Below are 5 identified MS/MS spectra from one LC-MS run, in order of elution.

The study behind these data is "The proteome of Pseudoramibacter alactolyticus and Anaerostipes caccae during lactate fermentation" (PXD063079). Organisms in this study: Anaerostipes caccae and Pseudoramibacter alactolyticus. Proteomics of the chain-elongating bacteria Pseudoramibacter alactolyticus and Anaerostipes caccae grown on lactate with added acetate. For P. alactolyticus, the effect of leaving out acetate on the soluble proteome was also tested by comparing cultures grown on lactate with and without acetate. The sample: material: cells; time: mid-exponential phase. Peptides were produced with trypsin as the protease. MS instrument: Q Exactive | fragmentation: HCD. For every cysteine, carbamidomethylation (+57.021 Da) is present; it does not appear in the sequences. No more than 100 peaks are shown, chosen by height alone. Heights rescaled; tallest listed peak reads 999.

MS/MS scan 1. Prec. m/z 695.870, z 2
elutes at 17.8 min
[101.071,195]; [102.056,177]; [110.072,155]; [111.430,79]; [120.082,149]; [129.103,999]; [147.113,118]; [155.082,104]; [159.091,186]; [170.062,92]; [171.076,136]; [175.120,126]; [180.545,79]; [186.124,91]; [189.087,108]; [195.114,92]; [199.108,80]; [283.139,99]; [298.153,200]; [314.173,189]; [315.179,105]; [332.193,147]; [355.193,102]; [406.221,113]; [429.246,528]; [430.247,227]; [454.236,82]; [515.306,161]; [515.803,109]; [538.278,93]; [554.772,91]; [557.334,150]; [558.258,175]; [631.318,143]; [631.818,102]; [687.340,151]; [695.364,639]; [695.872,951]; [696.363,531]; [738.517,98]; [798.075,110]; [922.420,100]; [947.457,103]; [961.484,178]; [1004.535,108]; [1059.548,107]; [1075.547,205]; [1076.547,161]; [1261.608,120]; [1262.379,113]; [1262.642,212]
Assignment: KWQDQFKPGQK at M+1
Confidence: firm, 99%
Identified fragments:
* 147.11 = y1
* 332.19 = y3
* 429.25 = y4
* 557.33 = y5
* 1075.55 = y9
* 538.28 = y9++
* 1261.61 = y10
* 631.32 = y10++
* 558.26 = b4
* 961.48 = b7
* 129.10 = y1-H2O
* 298.15 = b2-NH3
* 695.36 = parent++
* 283.14 = int. PGQ
* 101.07 = immonium Q
* 120.08 = immonium F
* 159.09 = immonium W
* 430.25 = y4 isotope
* 631.82 = y10++ isotope
* 695.87 = parent++ isotope
* 1076.55 = y9 isotope

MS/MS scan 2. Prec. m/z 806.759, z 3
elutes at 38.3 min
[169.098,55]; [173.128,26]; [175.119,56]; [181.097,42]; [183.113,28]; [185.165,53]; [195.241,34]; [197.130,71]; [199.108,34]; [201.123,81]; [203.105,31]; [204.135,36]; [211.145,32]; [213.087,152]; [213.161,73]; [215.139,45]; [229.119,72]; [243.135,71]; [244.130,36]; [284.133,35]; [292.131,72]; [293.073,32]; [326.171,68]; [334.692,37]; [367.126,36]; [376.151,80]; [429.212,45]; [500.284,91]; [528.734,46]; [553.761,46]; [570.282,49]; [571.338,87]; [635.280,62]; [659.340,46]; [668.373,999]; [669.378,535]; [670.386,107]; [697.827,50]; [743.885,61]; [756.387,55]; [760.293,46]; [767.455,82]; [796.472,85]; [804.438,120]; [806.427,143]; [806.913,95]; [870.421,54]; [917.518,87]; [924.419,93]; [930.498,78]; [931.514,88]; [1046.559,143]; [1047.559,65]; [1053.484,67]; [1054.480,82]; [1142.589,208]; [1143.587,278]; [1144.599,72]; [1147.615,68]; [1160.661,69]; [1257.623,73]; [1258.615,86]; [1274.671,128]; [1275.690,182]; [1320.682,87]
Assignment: KKGNYNVIEIDPDYVPAPVER at M+2
Confidence: firm, 99%
Identified fragments:
* 175.12 = y1
* 500.28 = y4
* 668.37 = y6
* 334.69 = y6++
* 767.46 = y7
* 930.50 = y8
* 1142.59 = y10
* 1257.62 = y11
* 804.44 = b7
* 917.52 = b8
* 1046.56 = b9
* 1274.67 = b11
* 743.89 = b13++
* 326.17 = y6-NH3++
* 169.10 = int. PA
* 185.17 = int. VI-CO
* 197.13 = int. VP
* 201.12 = int. ID-CO
* 213.09 = int. DP
* 213.16 = int. VI
* 215.14 = int. IE-CO
* 229.12 = int. ID
* 243.14 = int. IE
* 376.15 = int. PDY
* 669.38 = y6 isotope
* 670.39 = y6 2nd isotope
* 1047.56 = b9 isotope
* 1143.59 = y10 isotope
* 1144.60 = y10 2nd isotope

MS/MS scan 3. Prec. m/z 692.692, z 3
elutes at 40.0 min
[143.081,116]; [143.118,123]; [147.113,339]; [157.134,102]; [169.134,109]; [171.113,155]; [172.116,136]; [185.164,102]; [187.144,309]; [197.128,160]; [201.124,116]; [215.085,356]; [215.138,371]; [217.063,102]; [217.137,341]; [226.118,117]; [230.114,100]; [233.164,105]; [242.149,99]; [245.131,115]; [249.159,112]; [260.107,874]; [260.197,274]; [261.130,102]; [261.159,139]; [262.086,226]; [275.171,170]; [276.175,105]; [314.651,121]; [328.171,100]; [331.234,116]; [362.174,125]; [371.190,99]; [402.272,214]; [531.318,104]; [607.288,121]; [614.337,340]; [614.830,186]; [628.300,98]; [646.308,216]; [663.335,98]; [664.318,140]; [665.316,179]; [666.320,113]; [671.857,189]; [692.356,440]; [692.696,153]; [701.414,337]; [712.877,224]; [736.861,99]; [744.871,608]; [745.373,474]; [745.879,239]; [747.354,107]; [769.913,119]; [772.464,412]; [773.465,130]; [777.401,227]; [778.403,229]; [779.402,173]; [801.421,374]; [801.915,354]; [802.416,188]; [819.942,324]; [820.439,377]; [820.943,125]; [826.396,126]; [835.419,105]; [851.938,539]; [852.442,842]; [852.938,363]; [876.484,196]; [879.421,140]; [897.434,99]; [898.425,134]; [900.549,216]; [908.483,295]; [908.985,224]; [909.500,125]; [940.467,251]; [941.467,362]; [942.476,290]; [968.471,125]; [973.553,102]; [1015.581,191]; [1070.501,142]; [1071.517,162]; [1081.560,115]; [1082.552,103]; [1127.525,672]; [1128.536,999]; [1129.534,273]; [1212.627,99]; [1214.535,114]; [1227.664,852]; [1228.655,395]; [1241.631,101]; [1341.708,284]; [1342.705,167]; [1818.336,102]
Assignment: GAMLTIM[+15.9949]NPDDKAGLEAALK at M+1
Confidence: firm, 99%
Identified fragments:
* 147.11 = y1
* 260.20 = y2
* 331.23 = y3
* 402.27 = y4
* 531.32 = y5
* 701.41 = y7
* 772.46 = y8
* 900.55 = y9
* 1015.58 = y10
* 1227.66 = y12
* 614.34 = y12++
* 1341.71 = y13
* 744.87 = y14++
* 801.42 = y15++
* 851.94 = y16++
* 908.48 = y17++
* 260.11 = b3
* 712.88 = y14-CH4SO++
* 819.94 = y16-CH4SO++
* 876.48 = y17-CH4SO++
* 692.36 = parent+++
* 242.15 = int. AGL
* 362.17 = int. TIM[+15.9949]
* 371.19 = int. AGLE
* 692.70 = parent+++ isotope
* 745.37 = y14++ isotope
* 745.88 = y14++ 2nd isotope
* 773.47 = y8 isotope
* 820.44 = y16-CH4SO++ isotope
* 820.94 = y16-CH4SO++ 2nd isotope
* 852.44 = y16++ isotope
* 852.94 = y16++ 2nd isotope
* 908.99 = y17++ isotope
* 1342.71 = y13 isotope

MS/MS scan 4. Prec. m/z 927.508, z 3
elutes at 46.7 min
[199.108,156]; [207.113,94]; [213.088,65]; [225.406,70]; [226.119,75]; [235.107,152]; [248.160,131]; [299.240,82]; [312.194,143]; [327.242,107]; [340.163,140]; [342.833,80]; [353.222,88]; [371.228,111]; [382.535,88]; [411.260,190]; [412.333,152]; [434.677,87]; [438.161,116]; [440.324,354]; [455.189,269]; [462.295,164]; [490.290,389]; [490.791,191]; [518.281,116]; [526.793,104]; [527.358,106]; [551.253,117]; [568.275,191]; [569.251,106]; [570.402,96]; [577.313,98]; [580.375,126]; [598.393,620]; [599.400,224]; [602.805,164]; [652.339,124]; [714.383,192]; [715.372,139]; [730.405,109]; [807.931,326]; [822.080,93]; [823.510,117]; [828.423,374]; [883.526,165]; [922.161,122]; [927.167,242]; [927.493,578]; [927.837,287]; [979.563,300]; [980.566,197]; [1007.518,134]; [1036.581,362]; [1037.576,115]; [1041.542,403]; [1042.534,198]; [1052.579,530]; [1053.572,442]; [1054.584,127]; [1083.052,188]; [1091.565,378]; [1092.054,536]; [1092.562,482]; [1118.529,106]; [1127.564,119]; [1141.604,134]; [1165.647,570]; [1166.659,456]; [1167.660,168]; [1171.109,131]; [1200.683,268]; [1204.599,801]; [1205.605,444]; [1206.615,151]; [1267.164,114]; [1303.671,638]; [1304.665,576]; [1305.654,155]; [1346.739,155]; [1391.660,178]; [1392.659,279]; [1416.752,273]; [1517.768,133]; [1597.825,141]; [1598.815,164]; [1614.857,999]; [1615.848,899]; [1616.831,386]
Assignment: KVVISAPAGNDLPTIVYNVNHDTLTK at M+1
Confidence: firm, 99%
Identified fragments:
* 248.16 = y2
* 462.30 = y4
* 714.38 = y6
* 828.42 = y7
* 1041.54 = y9
* 1204.60 = y10
* 602.81 = y10++
* 1303.67 = y11
* 652.34 = y11++
* 1416.75 = y12
* 1614.86 = y14
* 807.93 = y14++
* 1007.52 = y18++
* 1091.57 = y20++
* 327.24 = b3
* 440.32 = b4
* 527.36 = b5
* 598.39 = b6
* 823.51 = b9
* 1052.58 = b11
* 526.79 = b11++
* 1597.83 = y14-NH3
* 1083.05 = y20-NH3++
* 518.28 = b11-NH3++
* 1346.74 = b14-NH3
* 412.33 = a4
* 570.40 = a6
* 199.11 = int. PT
* 226.12 = int. PAG
* 312.19 = int. LPT
* 340.16 = int. PAGN
* 371.23 = int. VISA
* 411.26 = int. PTIV
* 455.19 = int. PAGND
* 568.28 = int. PAGNDL
* 599.40 = b6 isotope
* 1205.61 = y10 isotope
* 1206.62 = y10 2nd isotope
* 1304.67 = y11 isotope
* 1615.85 = y14 isotope

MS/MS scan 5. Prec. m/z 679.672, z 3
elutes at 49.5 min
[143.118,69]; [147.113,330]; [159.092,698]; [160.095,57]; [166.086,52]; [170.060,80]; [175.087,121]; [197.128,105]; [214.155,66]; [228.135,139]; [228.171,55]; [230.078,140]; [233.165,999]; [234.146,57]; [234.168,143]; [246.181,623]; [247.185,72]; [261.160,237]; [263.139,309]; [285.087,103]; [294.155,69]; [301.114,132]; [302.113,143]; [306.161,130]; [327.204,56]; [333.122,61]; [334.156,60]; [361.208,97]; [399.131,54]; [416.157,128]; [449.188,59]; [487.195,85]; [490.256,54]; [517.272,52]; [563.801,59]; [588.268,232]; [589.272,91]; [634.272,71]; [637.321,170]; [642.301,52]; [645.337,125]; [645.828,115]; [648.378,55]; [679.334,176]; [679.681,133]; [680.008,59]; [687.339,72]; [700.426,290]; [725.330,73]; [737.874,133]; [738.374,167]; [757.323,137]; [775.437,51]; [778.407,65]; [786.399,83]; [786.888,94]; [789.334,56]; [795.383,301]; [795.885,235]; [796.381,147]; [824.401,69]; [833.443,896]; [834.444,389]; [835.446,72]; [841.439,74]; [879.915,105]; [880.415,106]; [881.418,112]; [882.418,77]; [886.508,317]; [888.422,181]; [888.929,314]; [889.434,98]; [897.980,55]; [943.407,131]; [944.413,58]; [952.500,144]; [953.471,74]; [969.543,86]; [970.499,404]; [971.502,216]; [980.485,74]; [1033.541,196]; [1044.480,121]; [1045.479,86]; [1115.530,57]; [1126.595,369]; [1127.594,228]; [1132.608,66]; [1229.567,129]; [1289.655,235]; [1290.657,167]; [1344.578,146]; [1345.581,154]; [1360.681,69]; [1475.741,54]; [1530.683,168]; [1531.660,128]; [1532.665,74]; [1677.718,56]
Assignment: IFWDNAYGVHPVFEDVK at M+1
Confidence: firm, 99%
Identified fragments:
* 147.11 = y1
* 246.18 = y2
* 361.21 = y3
* 490.26 = y4
* 637.32 = y5
* 833.44 = y7
* 970.50 = y8
* 1126.60 = y10
* 563.80 = y10++
* 1289.66 = y11
* 645.34 = y11++
* 1360.68 = y12
* 737.87 = y13++
* 795.38 = y14++
* 888.42 = y15++
* 261.16 = b2
* 228.17 = y2-H2O
* 952.50 = y8-H2O
* 953.47 = y8-NH3
* 879.92 = y15-NH3++
* 642.30 = b11-NH3++
* 233.17 = a2
* 679.33 = parent+++
* 197.13 = int. PV
* 230.08 = int. DN
* 294.16 = int. GVH
* 301.11 = int. DNA
* 302.11 = int. WD
* 306.16 = int. FW-CO
* 334.16 = int. FW
* 416.16 = int. WDN
* 487.20 = int. WDNA
* 588.27 = int. PVFED
* 687.34 = int. PVFEDV
* 159.09 = immonium W
* 160.10 = immonium W isotope
* 234.17 = a2 isotope
* 247.19 = y2 isotope
* 589.27 = int. PVFED isotope
* 738.37 = y13++ isotope
* 795.89 = y14++ isotope
* 796.38 = y14++ 2nd isotope
* 834.44 = y7 isotope
* 835.45 = y7 2nd isotope
* 880.42 = y15-NH3++ isotope
* 888.93 = y15++ isotope
* 889.43 = y15++ 2nd isotope
* 971.50 = y8 isotope
* 1127.59 = y10 isotope
* 1290.66 = y11 isotope